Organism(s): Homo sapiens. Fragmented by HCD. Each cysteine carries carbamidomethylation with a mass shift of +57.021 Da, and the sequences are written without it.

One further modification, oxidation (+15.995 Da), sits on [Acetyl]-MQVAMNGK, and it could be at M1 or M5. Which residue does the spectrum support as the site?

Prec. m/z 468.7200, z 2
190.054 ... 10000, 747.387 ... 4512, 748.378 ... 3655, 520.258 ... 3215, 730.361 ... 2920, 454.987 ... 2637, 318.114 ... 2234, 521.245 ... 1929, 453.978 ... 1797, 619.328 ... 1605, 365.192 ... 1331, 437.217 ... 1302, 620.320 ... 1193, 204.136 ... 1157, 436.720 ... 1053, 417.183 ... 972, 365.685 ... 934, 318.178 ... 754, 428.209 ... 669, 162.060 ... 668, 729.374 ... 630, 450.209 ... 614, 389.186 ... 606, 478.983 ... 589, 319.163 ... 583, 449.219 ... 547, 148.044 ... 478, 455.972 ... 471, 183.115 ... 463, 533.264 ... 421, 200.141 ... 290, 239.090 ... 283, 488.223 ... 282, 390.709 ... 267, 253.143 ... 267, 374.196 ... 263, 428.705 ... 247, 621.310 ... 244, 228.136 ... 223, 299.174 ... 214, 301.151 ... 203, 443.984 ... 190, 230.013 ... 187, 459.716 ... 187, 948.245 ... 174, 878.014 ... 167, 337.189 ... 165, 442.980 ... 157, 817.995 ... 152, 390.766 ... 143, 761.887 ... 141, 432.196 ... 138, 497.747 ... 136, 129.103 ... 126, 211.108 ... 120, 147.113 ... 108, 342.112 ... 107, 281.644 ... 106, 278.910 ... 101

When tested against b1 at 190.054, y5 at 520.258 and y7 at 747.387, the placement at M1 holds and the placement at M5 does not. Localized to M1: [Acetyl]-M[Oxidation]QVAMNGK.

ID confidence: 0.99
Fragment ions:
* 129.103 = y1-H2O
* 147.113 = y1
* 162.060 = a1
* 190.054 = b1
* 200.141 = int(QV-CO)
* 204.136 = y2
* 228.136 = int(QV)
* 299.174 = int(QVA)
* 301.151 = y3-NH3
* 318.114 = b2
* 318.178 = y3
* 365.685 = y7-NH3(2+)
* 374.196 = y7(2+)
* 389.186 = a3
* 417.183 = b3
* 432.196 = y4-NH3
* 436.720 = parent-CH4SO(2+)
* 449.219 = y4
* 459.716 = parent-H2O(2+)
* 488.223 = b4
* 520.258 = y5
* 619.328 = y6
* 730.361 = y7-NH3
* 747.387 = y7